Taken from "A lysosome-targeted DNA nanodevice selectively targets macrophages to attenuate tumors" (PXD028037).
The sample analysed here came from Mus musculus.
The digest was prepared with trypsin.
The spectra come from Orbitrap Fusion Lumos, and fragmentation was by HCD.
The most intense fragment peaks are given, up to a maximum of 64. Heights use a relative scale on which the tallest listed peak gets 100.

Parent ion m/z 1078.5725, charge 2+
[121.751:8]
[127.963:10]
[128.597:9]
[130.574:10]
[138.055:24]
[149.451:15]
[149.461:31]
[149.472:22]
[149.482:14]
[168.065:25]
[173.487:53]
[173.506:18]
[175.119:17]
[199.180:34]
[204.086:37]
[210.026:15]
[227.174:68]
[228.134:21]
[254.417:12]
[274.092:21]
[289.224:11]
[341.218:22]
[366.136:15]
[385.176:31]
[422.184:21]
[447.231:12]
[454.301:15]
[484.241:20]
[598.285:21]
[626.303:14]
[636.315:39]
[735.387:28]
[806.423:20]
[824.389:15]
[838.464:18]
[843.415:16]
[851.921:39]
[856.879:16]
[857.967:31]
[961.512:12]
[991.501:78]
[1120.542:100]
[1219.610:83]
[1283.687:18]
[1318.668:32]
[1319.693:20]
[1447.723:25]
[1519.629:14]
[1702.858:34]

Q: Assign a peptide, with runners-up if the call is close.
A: LLINPSAEVVEGQAVTLSC(cam)R
Match confidence: very strong, 99%
Close rivals: -

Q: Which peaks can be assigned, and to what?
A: 175.119 (y1) | 422.184 (y3) | 636.315 (y5) | 735.387 (y6) | 806.423 (y7) | 991.501 (y9) | 1120.542 (y10) | 1219.610 (y11) | 1318.668 (y12) | 1447.723 (y13) | 1702.858 (y16) | 851.921 (y16 2+) | 227.174 (b2) | 454.301 (b4) | 838.464 (b8) | 843.415 (y16-NH3 2+) | 199.180 (a2) | 228.134 (internal IN) | 341.218 (internal LIN) | 484.241 (internal PSAEV)

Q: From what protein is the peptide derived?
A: Sialoadhesin (Siglec1, Q62230), residues 514 to 533.

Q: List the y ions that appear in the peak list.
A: y1, y3, y5, y6, y7, y9, y10, y11, y12, y13 and y16.